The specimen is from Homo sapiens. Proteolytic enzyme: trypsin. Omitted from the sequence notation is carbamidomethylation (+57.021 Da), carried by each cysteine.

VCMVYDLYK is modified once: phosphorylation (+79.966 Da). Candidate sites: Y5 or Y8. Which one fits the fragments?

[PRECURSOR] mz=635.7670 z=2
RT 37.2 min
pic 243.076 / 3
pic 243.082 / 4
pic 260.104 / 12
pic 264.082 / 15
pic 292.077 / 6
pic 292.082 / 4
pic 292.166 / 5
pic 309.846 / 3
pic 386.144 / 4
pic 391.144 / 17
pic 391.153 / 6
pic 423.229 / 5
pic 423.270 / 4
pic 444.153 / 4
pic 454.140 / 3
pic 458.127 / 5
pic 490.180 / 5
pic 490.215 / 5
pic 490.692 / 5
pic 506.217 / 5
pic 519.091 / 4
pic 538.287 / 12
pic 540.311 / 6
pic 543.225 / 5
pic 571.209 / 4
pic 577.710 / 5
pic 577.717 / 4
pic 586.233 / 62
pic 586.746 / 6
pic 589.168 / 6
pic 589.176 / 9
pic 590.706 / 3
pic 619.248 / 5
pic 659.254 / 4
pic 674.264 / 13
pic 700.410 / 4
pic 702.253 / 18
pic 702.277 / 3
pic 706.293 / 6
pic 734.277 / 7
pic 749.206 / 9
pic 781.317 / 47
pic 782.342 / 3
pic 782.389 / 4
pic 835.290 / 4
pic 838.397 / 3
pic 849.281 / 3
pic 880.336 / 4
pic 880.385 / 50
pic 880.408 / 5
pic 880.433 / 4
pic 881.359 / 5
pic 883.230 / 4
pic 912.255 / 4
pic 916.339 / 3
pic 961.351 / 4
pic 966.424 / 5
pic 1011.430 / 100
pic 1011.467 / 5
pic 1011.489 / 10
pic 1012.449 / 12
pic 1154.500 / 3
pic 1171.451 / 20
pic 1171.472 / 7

With the modification on Y5 there is a fit to y4 at 538.287 and b7 at 961.351; with it on Y8 there is not. The modification resides on Y5; written in full, VCMVY[Phospho]DLYK.

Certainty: 99%
Identified fragments:
b2	260.104
internal CM-CO	264.082
internal CM	292.077
y2-H2O	292.166
b3	391.144
b4	490.215
y7++	506.217
y4	538.287
y8-NH3++	577.717
y8++	586.233
internal MVY[Phospho]D	589.176
y5	781.317
y6	880.385
b7	961.351
y7	1011.430
y8	1171.451